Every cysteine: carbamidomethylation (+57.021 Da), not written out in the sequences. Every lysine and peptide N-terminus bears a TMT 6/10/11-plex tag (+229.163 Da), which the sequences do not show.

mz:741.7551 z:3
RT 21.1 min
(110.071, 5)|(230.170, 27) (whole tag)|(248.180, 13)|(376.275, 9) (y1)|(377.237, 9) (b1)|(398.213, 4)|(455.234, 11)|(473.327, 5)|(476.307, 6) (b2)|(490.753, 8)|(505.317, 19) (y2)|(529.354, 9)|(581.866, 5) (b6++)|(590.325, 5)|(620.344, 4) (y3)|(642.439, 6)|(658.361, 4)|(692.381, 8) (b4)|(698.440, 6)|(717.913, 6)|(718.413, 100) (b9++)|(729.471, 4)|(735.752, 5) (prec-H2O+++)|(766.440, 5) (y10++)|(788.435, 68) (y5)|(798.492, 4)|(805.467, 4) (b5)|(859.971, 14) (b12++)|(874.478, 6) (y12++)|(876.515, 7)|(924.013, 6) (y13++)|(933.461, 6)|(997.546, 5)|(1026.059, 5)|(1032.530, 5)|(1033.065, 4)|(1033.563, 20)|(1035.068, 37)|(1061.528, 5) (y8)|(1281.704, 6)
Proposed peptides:
- FVSEIKGTDPADEK 99%
PTMs: only the fixed ones | Elemental formula: C91[13C]12H166N19[15N]3O31 | Taxon: Chaetomium thermophilum | Neutral mass: 2222.243 Da | Stretches of unproven order: S3-E4, G7-D9, P10-A11

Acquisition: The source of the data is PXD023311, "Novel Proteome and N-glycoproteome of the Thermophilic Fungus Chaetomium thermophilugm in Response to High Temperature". This one is from Thermochaetoides thermophila. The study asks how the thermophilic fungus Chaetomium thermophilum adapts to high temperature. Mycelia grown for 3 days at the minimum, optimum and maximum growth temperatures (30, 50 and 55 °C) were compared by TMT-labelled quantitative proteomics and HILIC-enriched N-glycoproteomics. Cleaved with trypsin. Instrument used: Q Exactive Plus. Fragmentation used: HCD.